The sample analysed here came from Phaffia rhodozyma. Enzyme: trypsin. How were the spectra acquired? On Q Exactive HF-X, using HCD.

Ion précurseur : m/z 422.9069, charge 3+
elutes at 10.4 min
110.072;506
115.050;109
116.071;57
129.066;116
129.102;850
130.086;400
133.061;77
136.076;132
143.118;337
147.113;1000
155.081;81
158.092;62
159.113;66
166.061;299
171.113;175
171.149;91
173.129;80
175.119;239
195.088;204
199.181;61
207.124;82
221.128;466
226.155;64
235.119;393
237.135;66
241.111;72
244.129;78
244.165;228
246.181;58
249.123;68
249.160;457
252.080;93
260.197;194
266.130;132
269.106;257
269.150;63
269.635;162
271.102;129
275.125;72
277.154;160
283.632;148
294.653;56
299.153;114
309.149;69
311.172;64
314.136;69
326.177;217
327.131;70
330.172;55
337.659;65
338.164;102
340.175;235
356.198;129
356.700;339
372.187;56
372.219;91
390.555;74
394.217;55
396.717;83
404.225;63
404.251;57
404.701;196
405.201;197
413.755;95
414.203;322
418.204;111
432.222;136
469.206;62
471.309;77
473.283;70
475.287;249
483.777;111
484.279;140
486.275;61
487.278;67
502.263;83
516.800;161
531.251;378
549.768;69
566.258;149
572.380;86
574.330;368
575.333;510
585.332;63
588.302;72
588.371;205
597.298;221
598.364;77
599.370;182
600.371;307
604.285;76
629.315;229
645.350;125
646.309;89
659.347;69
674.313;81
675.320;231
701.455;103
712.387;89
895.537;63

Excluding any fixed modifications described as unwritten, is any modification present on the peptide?
Nope.

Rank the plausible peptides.
PHHGHLLAGTVK
Estimated confidence: 99%

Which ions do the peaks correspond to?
{"110.072": "immonium H", "129.102": "y1-H2O", "130.086": "y1-NH3", "147.113": "y1", "207.124": "a2", "235.119": "b2", "246.181": "y2", "283.632": "b5(2+)", "340.175": "b6(2+)", "390.555": "y11(3+)", "396.717": "b7(2+)", "404.251": "y4", "469.206": "HHGH internal", "475.287": "y5", "502.263": "b10-H2O(2+)", "516.800": "y10(2+)", "566.258": "b5", "585.332": "y11(2+)", "588.371": "y6", "701.455": "y7", "895.537": "y9"}